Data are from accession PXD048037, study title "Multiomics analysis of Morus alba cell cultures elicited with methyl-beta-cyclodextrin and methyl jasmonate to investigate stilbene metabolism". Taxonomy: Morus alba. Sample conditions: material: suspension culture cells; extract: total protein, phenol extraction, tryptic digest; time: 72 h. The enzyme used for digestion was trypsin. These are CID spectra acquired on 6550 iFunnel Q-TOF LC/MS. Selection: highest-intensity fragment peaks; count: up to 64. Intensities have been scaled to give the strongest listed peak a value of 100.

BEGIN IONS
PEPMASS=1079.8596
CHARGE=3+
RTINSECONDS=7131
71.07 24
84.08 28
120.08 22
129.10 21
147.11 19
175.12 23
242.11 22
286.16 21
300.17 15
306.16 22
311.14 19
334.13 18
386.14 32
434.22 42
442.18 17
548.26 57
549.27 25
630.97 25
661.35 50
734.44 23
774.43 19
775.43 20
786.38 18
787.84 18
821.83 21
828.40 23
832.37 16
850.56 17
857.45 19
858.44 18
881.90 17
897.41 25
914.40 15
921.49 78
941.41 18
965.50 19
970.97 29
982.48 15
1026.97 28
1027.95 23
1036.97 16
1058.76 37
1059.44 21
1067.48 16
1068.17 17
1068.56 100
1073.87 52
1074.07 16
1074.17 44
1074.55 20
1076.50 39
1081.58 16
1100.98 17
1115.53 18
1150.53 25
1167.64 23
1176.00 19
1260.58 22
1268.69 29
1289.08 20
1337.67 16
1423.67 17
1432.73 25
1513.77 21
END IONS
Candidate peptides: {"LKDTWNVWSEYGNMSSATVFFILNQMR": "90%"}
Modified residues: none; Monoisotopic mass: 3236.5423 Da; Precursor error: +4.5 ppm; Intensity explained: 45%; Cleavages seen: 12 of 26; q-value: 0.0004; Precursor neutral mass: 3236.557 Da; Stretches of unproven order: L1-V7, W8-M14, S15-A17
Explained peaks: 175.12 (y1) | 306.16 (y2) | 434.22 (y3) | 548.26 (y4) | 661.35 (y5) | 774.43 (y6) | 921.49 (y7) | 1068.56 (y8) | 1167.64 (y9) | 1268.69 (y10) | 1513.77 (y13) | 857.45 (b7) | 1289.08 (y22-NH3²⁺) | 897.41 (b15-H2O²⁺) | 941.41 (b16-NH3²⁺) | 1026.97 (b18-H2O²⁺) | 1076.50 (b19-H2O²⁺) | 1150.53 (b20-NH3²⁺) | 1073.87 (precursor-H2O³⁺) | 1074.17 (precursor-NH3³⁺)